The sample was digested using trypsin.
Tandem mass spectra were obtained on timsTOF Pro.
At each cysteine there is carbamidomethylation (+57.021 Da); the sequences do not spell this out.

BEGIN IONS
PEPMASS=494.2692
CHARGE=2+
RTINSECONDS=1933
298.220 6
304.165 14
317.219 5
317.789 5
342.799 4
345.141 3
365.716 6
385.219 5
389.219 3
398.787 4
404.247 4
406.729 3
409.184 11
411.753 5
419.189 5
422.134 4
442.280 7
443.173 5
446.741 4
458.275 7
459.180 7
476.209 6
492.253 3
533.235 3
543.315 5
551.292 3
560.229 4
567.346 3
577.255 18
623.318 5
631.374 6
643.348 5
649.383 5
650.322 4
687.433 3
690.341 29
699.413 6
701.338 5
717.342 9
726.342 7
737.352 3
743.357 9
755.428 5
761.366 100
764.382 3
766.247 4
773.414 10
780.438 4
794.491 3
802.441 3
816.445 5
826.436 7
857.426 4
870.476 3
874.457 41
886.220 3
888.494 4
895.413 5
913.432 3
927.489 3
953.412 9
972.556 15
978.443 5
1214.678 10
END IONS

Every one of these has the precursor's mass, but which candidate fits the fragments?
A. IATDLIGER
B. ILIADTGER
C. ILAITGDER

ILAITGDER, candidate C. b and y ion matches: 2 for A, 4 for B and 7 for C.

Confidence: almost certain, 99%
Assignments: y2+ = 304.165, y3+ = 419.189, y4-NH3+ = 459.180, y4+ = 476.209, y5-NH3+ = 560.229, y5+ = 577.255, y6+ = 690.341, y7-H2O+ = 743.357, y7+ = 761.366, y8-NH3+ = 857.426, y8+ = 874.457